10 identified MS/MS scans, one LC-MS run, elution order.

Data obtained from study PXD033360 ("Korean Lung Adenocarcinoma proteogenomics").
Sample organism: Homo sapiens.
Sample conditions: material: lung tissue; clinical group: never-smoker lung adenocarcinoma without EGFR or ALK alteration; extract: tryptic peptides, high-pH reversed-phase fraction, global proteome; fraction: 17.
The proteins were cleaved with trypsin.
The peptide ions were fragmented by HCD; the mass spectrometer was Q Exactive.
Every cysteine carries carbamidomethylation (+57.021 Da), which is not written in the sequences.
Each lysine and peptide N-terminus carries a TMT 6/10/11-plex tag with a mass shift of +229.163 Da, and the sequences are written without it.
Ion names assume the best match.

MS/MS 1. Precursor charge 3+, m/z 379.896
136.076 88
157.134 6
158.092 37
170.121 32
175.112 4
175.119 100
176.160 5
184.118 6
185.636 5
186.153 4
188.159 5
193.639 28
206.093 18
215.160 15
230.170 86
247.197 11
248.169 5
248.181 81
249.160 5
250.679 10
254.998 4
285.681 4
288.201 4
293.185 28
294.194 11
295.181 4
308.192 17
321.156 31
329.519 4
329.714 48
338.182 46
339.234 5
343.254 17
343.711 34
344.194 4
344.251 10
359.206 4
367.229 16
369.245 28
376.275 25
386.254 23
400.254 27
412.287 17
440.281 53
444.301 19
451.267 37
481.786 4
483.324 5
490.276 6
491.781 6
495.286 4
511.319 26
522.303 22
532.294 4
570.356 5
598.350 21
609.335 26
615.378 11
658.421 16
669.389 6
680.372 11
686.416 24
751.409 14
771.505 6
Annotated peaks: 175.119 is y1 | 338.182 is y2 | 451.267 is y3 | 522.303 is y4 | 609.335 is y5 | 680.372 is y6 | 751.409 is y7 | 193.639 is b1++ | 615.378 is b4 | 308.192 is b4++ | 686.416 is b5 | 343.711 is b5++ | 400.254 is b6++ | 481.786 is b7++ | 158.092 is y1-NH3 | 321.156 is y2-NH3 | 440.281 is b2-NH3 | 511.319 is b3-NH3 | 598.350 is b4-NH3 | 669.389 is b5-NH3 | 658.421 is a5 | 136.076 is imm. Y | 230.170 is intact tag
Proposed peptide: RAASAIYR at M+1 - 99%

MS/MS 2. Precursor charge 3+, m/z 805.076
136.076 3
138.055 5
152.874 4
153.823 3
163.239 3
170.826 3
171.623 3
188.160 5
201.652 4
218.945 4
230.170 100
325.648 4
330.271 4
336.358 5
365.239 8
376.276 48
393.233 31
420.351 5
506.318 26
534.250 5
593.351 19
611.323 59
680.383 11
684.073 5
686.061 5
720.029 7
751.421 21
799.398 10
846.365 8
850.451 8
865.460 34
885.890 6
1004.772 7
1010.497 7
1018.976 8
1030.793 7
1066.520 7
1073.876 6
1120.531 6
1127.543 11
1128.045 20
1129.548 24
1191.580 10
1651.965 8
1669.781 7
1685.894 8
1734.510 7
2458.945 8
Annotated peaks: 376.276 is y1 | 850.451 is y6 | 611.323 is y9++ | 1010.497 is y17++ | 393.233 is b1 | 506.318 is b2 | 593.351 is b3 | 680.383 is b4 | 751.421 is b5 | 865.460 is b6 | 1191.580 is b9 | 1018.976 is b17++ | 365.239 is a1 | 136.076 is imm. Y | 230.170 is intact tag
Proposed peptide: YLSSANPNDNRTSSNADK at M+1 - 99%

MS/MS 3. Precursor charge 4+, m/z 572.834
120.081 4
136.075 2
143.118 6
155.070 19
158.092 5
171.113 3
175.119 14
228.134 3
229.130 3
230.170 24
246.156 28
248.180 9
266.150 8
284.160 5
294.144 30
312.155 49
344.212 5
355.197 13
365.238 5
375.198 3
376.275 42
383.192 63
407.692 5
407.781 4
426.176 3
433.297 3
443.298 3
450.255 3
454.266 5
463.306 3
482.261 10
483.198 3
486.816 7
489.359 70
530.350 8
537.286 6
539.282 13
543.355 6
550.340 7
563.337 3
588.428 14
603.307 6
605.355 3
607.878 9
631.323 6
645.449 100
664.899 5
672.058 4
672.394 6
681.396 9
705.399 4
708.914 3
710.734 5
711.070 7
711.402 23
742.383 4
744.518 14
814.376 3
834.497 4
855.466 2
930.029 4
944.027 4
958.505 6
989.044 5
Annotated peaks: 175.119 is y1 | 246.156 is y2 | 375.198 is y3 | 603.307 is y5 | 537.286 is y9++ | 344.212 is b1 | 407.781 is b3++ | 443.298 is b4++ | 486.816 is b5++ | 543.355 is b6++ | 607.878 is b7++ | 664.899 is b8++ | 605.355 is b12+++ | 681.396 is b14+++ | 158.092 is y1-NH3 | 229.130 is y2-NH3 | 742.383 is y6-NH3 | 855.466 is y7-NH3 | 834.497 is b11-NH3++ | 230.170 is intact tag
Proposed peptide: NLKASLENSLREVEAR at M+1 - 99%

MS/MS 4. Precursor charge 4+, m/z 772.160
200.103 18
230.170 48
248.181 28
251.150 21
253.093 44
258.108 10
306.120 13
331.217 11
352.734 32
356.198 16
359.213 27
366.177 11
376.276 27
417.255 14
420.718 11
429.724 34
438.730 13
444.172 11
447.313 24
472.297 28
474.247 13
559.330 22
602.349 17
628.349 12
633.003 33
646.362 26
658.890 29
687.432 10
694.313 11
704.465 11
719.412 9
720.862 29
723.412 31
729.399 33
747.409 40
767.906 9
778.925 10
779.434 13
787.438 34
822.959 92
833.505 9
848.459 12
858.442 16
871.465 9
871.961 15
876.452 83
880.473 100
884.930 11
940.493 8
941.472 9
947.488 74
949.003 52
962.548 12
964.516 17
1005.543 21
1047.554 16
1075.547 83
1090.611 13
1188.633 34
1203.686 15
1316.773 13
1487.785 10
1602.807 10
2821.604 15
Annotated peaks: 376.276 is y1 | 447.313 is y2 | 704.465 is y4 | 352.734 is y4++ | 833.505 is y5 | 417.255 is y5++ | 962.548 is y6 | 1090.611 is y7 | 1203.686 is y8 | 602.349 is y8++ | 1316.773 is y9 | 658.890 is y9++ | 723.412 is y10++ | 787.438 is y11++ | 822.959 is y12++ | 880.473 is y13++ | 949.003 is y14++ | 633.003 is y14+++ | 1005.543 is y15++ | 359.213 is b1 | 472.297 is b2 | 559.330 is b3 | 646.362 is b4 | 747.409 is b5 | 876.452 is b6 | 947.488 is b7 | 1075.547 is b8 | 1188.633 is b9 | 720.862 is b11++ | 884.930 is b14++ | 941.472 is b15++ | 687.432 is y4-NH3 | 778.925 is y11-NH3++ | 871.465 is y13-H2O++ | 871.961 is y13-NH3++ | 940.493 is y14-NH3++ | 628.349 is b4-H2O | 729.399 is b5-H2O | 858.442 is b6-H2O | 331.217 is a1 | 719.412 is a5 | 848.459 is a6 | 1047.554 is a8 | 200.103 is int AQ | 251.150 is int LH | 253.093 is int HD | 258.108 is int QE | 366.177 is int LHD | 444.172 is int DAQE | 230.170 is intact tag
Proposed peptide: ELSSTEAQLHDAQELLQEETRAK at M+1 - 99%

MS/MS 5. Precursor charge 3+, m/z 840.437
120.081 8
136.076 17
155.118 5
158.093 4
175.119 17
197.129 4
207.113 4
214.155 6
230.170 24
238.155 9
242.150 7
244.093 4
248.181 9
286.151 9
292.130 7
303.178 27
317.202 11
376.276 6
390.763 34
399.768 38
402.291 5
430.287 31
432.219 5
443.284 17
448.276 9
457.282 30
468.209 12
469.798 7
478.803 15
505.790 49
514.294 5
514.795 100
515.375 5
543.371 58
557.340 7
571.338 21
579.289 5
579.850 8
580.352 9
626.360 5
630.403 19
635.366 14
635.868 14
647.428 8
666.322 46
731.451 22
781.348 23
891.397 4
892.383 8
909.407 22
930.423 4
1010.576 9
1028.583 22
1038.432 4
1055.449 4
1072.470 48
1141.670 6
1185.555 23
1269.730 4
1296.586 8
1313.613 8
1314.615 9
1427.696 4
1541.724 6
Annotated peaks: 175.119 is y1 | 303.178 is y2 | 432.219 is y3 | 579.289 is y4 | 666.322 is y5 | 781.348 is y6 | 909.407 is y7 | 1072.470 is y8 | 1185.555 is y9 | 1313.613 is y10 | 1541.724 is y12 | 317.202 is b1 | 430.287 is b2 | 543.371 is b3 | 630.403 is b4 | 158.093 is y1-NH3 | 286.151 is y2-NH3 | 891.397 is y7-H2O | 892.383 is y7-NH3 | 1055.449 is y8-NH3 | 1296.586 is y10-NH3 | 1028.583 is b8-CH4SO | 1141.670 is b9-CH4SO | 1269.730 is b10-CH4SO | 402.291 is a2 | 515.375 is a3 | 214.155 is int LQ-CO | 242.150 is int LQ | 244.093 is int QD | 292.130 is int YQ | 120.081 is imm. F | 136.076 is imm. Y | 230.170 is intact tag | 1314.615 is y10 isotope
Proposed peptide: SLLSM(ox)LSDLQIYQDSFEQR at M+1 - 90%

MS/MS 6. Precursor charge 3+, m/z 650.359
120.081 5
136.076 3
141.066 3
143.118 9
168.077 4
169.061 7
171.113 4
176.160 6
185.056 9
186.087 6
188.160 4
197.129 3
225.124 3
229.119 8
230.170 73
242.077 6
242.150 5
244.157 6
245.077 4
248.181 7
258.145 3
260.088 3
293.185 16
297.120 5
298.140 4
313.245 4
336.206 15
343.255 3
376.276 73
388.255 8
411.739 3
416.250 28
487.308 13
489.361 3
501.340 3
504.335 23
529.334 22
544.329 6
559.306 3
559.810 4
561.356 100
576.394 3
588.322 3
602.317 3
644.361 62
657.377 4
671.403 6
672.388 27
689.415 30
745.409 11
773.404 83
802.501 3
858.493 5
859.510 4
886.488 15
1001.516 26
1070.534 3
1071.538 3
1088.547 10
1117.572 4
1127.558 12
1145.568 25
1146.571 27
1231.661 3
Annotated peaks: 376.276 is y1 | 504.335 is y2 | 561.356 is y3 | 689.415 is y4 | 802.501 is y5 | 416.250 is b1 | 529.334 is b2 | 644.361 is b3 | 773.404 is b4 | 886.488 is b5 | 1001.516 is b6 | 1088.547 is b7 | 1145.568 is b8 | 487.308 is y2-NH3 | 244.157 is y2-NH3++ | 544.329 is y3-NH3 | 671.403 is y4-H2O | 672.388 is y4-NH3 | 1070.534 is b7-H2O | 1127.558 is b8-H2O | 388.255 is a1 | 501.340 is a2 | 745.409 is a4 | 858.493 is a5 | 1117.572 is a8 | 143.118 is int GL-CO | 171.113 is int GL | 186.087 is int QG | 229.119 is int LD | 242.077 is int DSG-H2O | 242.150 is int LQ | 245.077 is int DE | 258.145 is int SGL | 260.088 is int DSG | 230.170 is intact tag | 1071.538 is b7-H2O isotope | 1146.571 is b8 isotope
Proposed peptide: WLDELDSGLQGQK at M+2 - 99%

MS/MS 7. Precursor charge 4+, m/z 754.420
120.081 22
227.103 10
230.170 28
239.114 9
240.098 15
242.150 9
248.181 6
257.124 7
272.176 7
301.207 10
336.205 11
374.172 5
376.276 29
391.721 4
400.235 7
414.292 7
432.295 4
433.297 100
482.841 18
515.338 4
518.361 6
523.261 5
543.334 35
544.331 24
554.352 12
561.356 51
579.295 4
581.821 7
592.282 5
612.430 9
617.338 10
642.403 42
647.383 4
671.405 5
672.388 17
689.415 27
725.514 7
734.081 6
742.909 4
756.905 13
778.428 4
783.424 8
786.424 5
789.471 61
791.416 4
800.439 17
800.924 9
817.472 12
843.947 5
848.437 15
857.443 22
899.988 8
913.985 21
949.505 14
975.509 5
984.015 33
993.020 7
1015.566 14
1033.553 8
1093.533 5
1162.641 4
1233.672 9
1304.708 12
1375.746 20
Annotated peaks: 376.276 is y1 | 433.297 is y2 | 561.356 is y3 | 689.415 is y4 | 817.472 is y5 | 791.416 is y20+++ | 301.207 is b1 | 414.292 is b2 | 543.334 is b3 | 642.403 is b4 | 789.471 is b5 | 1015.566 is b7 | 1162.641 is b8 | 1233.672 is b9 | 1304.708 is b10 | 1375.746 is b11 | 756.905 is b12++ | 857.443 is b14++ | 913.985 is b15++ | 949.505 is b16++ | 993.020 is b17++ | 544.331 is y3-NH3 | 671.405 is y4-H2O | 672.388 is y4-NH3 | 800.439 is y5-NH3 | 848.437 is b14-H2O++ | 984.015 is b17-H2O++ | 1033.553 is b18-H2O++ | 515.338 is a3 | 227.103 is int PE | 242.150 is int LQ | 257.124 is int QQ | 374.172 is int FPE | 120.081 is imm. F | 230.170 is intact tag
Proposed peptide: ALEVFPEFAAAHSNLASVLQQQGK at M+1 - 99%

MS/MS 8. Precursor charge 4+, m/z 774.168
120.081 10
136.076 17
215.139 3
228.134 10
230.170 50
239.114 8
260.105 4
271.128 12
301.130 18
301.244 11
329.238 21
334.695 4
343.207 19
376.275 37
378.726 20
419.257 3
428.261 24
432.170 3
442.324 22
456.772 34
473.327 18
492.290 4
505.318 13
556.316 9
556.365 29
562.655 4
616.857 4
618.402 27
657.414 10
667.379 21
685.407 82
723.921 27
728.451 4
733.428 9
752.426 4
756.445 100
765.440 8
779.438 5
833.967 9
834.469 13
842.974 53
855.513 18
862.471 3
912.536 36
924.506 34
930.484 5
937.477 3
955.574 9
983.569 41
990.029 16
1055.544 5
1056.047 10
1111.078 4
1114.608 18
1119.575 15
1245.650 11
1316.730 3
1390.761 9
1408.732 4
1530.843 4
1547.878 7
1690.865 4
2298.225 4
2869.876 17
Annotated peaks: 376.275 is y1 | 505.318 is y2 | 618.402 is y3 | 733.428 is y4 | 862.471 is y5 | 616.857 is y8++ | 667.379 is y9++ | 723.921 is y10++ | 1547.878 is y11 | 842.974 is y12++ | 924.506 is y13++ | 990.029 is y14++ | 1055.544 is y15++ | 1119.575 is y17++ | 329.238 is b1 | 442.324 is b2 | 556.365 is b3 | 685.407 is b4 | 756.445 is b5 | 855.513 is b6 | 912.536 is b7 | 983.569 is b8 | 1114.608 is b9 | 1245.650 is b10 | 1316.730 is y9-NH3 | 1530.843 is y11-NH3 | 765.440 is y11-H2O++ | 833.967 is y12-H2O++ | 834.469 is y12-NH3++ | 301.244 is a1 | 657.414 is a4 | 728.451 is a5 | 955.574 is a8 | 215.139 is int TI | 228.134 is int LN | 239.114 is int HT | 260.105 is int GAM | 301.130 is int YH | 432.170 is int MYH | 136.076 is imm. Y | 230.170 is intact tag | 1056.047 is y15++ isotope
Proposed peptide: VLNEAVGAMMYHTITLTREDLEK at M+1 - 99%

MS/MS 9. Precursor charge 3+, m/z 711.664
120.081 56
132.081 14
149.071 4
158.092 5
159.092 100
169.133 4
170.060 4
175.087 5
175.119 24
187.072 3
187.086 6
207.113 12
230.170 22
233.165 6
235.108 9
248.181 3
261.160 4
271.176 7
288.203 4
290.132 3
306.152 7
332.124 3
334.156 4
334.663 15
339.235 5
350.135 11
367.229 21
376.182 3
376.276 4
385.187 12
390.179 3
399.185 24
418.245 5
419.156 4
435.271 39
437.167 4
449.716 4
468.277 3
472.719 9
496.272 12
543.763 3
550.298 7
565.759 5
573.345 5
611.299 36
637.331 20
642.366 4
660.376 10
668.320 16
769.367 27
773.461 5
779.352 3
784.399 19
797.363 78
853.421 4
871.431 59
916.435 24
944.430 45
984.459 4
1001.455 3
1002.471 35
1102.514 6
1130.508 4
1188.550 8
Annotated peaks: 175.119 is y1 | 288.203 is y2 | 435.271 is y3 | 550.298 is y4 | 637.331 is y5 | 784.399 is y6 | 871.431 is y7 | 1002.471 is y8 | 1188.550 is y9 | 367.229 is b1 | 496.272 is b2 | 611.299 is b3 | 306.152 is b3++ | 668.320 is b4 | 334.663 is b4++ | 797.363 is b5 | 399.185 is b5++ | 944.430 is b6 | 472.719 is b6++ | 1130.508 is b7 | 565.759 is b7++ | 158.092 is y1-NH3 | 271.176 is y2-NH3 | 418.245 is y3-NH3 | 853.421 is y7-H2O | 984.459 is y8-H2O | 779.352 is b5-H2O | 390.179 is b5-H2O++ | 339.235 is a1 | 468.277 is a2 | 769.367 is a5 | 916.435 is a6 | 1102.514 is a7 | 187.072 is int GE | 207.113 is int SF-CO | 233.165 is int FL-CO | 235.108 is int SF | 261.160 is int FL | 332.124 is int FSD-H2O | 334.156 is int FW | 350.135 is int FSD | 437.167 is int SFSD | 120.081 is imm. F | 159.092 is imm. W | 230.170 is intact tag
Proposed peptide: HEDGEFWMSFSDFLR at M+1 - 99%

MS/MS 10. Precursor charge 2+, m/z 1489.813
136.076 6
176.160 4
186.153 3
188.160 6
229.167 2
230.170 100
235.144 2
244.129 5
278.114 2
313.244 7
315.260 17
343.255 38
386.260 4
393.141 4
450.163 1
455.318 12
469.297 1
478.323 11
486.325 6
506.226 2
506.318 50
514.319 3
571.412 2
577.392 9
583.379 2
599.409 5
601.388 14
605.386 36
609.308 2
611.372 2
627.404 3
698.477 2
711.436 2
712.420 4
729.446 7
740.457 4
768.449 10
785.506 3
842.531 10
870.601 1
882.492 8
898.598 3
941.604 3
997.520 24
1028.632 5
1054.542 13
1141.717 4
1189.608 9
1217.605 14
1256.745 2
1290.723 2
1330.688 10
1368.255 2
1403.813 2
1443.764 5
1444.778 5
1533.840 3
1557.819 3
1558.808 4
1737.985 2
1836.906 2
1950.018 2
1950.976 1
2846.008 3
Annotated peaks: 244.129 is y2 | 601.388 is y3 | 729.446 is y4 | 842.531 is y5 | 941.604 is y6 | 1028.632 is y7 | 1141.717 is y8 | 1256.745 is y9 | 1533.840 is y11 | 343.255 is b1 | 506.318 is b2 | 605.386 is b3 | 768.449 is b4 | 882.492 is b5 | 997.520 is b6 | 1054.542 is b7 | 1217.605 is b8 | 1330.688 is b9 | 1443.764 is b10 | 1557.819 is b11 | 583.379 is y3-H2O | 711.436 is y4-H2O | 712.420 is y4-NH3 | 315.260 is a1 | 478.323 is a2 | 577.392 is a3 | 740.457 is a4 | 1189.608 is a8 | 278.114 is int YN | 393.141 is int YND | 450.163 is int YNDG | 455.318 is int KP | 486.325 is int QK | 506.226 is int LNYD | 599.409 is int LQK | 698.477 is int VLQK | 136.076 is imm. Y | 230.170 is intact tag | 1444.778 is b10 isotope
Proposed peptide: LYVYNDGYLLNYDLSVLQKPQ at M+2 - 99%